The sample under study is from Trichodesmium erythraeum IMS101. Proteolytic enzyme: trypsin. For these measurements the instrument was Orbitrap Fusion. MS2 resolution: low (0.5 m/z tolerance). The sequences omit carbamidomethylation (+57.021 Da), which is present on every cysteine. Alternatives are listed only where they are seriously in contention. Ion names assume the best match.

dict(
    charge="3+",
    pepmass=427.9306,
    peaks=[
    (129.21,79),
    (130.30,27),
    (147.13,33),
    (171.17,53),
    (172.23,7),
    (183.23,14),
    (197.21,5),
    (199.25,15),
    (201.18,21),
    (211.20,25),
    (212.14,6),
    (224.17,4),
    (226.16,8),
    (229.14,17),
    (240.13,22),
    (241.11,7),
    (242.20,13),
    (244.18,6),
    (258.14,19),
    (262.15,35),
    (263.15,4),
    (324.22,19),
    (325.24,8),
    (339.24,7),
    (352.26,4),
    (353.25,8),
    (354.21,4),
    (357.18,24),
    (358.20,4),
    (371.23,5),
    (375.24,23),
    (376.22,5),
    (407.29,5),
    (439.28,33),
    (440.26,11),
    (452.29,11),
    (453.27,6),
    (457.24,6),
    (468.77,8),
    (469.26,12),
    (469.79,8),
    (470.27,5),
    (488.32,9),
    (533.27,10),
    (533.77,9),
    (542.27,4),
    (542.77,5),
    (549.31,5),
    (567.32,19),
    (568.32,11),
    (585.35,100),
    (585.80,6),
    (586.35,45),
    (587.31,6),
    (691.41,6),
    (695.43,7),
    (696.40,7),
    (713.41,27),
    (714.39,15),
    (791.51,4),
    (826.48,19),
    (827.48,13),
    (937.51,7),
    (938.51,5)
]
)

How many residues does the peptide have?
11 amino acid residues.

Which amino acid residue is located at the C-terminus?
The residue is lysine (K).

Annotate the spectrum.
  147.13 y1
  262.15 y2
  375.24 y3
  488.32 y4
  585.35 y5
  713.41 y6
  826.48 y7
  542.27 y9²⁺
  199.25 b2
  129.21 y1-H2O
  244.18 y2-H2O
  567.32 y5-H2O
  695.43 y6-H2O
  696.40 y6-NH3
  468.77 y8-H2O²⁺
  439.28 b4-NH3
  171.17 a2
  357.18 y3-H2O or y6²⁺
  376.22 y3+i
  440.26 b4-NH3+i
  714.39 y6+i

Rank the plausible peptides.
VVEQLKPLLDK (firm, 99%)

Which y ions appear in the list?
y1, y2, y3, y4, y5, y6, y7 and y9.